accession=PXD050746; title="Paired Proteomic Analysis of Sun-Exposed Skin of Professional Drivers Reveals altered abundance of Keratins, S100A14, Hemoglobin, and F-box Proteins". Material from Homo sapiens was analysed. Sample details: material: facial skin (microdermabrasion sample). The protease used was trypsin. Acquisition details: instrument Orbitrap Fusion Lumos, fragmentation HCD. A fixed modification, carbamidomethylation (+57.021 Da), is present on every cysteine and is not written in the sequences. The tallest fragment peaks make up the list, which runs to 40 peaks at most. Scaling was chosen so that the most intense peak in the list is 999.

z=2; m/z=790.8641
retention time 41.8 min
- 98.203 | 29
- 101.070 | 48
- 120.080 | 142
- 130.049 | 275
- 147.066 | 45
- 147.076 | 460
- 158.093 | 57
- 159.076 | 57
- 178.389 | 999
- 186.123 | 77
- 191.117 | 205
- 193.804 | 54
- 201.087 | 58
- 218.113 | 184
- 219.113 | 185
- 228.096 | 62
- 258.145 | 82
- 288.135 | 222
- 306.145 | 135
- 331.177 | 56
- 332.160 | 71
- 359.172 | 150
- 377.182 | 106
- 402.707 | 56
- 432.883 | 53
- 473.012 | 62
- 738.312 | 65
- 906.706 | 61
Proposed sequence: AFSAVDTDGNGTINAQ (90%)
PTMs: none | Chemical formula: C65H101N19O27 | Bond coverage: 6 of 15 | Species: Homo sapiens | Measured neutral mass: 1579.714 Da | Specificity: one end was not made by the enzyme | Stretches of unproven order: A1-F2, V5-I13
Assignments:
- 98.203 | 29 (none)
- 101.070 | 48 (imm Q)
- 120.080 | 142 (imm F)
- 130.049 | 275 (y1-17)
- 147.066 | 45 (none)
- 147.076 | 460 (y1)
- 158.093 | 57 (none)
- 159.076 | 57 (int. SA)
- 178.389 | 999 (none)
- 186.123 | 77 (none)
- 191.117 | 205 (a2)
- 193.804 | 54 (none)
- 201.087 | 58 (y2-17)
- 218.113 | 184 (y2)
- 219.113 | 185 (b2)
- 228.096 | 62 (none)
- 258.145 | 82 (int. SAV)
- 288.135 | 222 (b3-18)
- 306.145 | 135 (b3)
- 331.177 | 56 (none)
- 332.160 | 71 (y3)
- 359.172 | 150 (b4-18)
- 377.182 | 106 (b4)
- 402.707 | 56 (none)
- 432.883 | 53 (none)
- 473.012 | 62 (none)
- 738.312 | 65 (none)
- 906.706 | 61 (none)